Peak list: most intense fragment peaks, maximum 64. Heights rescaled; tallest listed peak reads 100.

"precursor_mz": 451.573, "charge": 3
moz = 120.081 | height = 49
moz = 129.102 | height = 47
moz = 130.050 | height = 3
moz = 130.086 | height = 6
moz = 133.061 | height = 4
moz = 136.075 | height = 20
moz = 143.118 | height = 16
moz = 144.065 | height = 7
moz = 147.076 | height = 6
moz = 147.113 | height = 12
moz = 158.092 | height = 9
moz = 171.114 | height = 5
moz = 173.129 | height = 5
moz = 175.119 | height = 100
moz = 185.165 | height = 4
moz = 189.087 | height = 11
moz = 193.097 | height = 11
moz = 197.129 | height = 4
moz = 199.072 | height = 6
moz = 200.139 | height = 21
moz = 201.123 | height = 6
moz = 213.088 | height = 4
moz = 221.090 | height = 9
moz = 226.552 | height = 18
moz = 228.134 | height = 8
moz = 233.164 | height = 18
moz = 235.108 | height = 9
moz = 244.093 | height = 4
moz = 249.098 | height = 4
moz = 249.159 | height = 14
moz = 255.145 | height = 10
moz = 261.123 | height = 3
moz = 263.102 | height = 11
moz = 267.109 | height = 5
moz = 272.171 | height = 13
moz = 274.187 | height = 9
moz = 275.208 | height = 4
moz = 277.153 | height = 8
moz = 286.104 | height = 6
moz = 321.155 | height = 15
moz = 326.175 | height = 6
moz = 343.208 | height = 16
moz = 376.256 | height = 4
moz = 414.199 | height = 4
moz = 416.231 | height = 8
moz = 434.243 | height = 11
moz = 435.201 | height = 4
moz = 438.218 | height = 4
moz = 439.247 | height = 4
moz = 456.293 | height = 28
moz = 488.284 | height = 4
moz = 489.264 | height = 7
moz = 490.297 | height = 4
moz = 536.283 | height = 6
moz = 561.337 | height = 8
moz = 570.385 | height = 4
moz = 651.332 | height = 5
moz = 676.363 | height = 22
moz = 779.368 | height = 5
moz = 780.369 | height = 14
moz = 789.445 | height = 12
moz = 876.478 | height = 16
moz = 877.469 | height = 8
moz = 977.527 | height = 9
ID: IFDTSLDANTKK 99%
Matched intensity: 30% | Cleavages seen: 9 of 11 | Neutral mass: 1351.697 Da | Order not shown by the fragments: I1-D3
Matched peaks: immonium F (120.081); y1-H2O+ (129.102); y1-NH3+ (130.086); y1+ (147.113); a2+ (233.164); y2+ (275.208); y3+ (376.256); int LDAN (414.199); y9++ (489.264); y4+ (490.297); y5+ (561.337); y6+ (676.363); y7+ (789.445); y8+ (876.478); y9+ (977.527)

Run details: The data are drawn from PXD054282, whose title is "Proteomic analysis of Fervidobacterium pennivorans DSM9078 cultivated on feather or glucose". The sample derives from Fervidobacterium pennivorans DSM 9078. Recorded for this sample: strain: DSM 9078; genome: CP003260. The digesting enzyme was trypsin. The mass spectrometer was Orbitrap Exploris 480.